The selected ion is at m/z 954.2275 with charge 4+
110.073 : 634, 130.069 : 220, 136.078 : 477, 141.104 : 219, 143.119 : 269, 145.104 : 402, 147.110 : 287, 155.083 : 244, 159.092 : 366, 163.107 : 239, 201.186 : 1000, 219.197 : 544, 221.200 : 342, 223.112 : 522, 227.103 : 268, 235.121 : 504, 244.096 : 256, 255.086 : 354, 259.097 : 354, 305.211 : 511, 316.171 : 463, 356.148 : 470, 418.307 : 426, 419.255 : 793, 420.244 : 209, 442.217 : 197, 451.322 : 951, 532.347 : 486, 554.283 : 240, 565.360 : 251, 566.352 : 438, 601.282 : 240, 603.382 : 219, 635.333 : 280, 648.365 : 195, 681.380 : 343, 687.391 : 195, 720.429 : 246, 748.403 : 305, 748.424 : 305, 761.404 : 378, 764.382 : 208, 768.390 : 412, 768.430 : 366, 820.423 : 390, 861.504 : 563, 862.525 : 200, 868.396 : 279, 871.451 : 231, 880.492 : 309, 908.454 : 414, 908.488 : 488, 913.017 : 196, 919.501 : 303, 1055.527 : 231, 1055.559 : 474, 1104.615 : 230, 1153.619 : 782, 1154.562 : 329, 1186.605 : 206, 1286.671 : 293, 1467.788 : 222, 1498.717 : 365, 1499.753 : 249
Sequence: (itraq8)-NIDNFFAENEMLAFSM(ox)HVVPGISYSNDK(itraq8)
Posterior probability: 55%
Next best: (itraq8)-NIDNFFAENEM(ox)LAFSMHVVPGISYSNDK(itraq8), probability 35%
Organism: Arachis hypogaea
Annotation under the best match:
451.322  y1
566.352  y2
419.255  b1
532.347  b2
761.404  b4
908.488  b5
1055.559  b6
1498.717  b10
880.492  a5
316.171  internal MLA
110.073  imm. H
136.078  imm. Y

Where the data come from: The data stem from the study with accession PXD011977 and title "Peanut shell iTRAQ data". The sample was prepared from Arachis hypogaea. The proteins underwent trypsin digestion. The peptides were measured on TripleTOF 5600.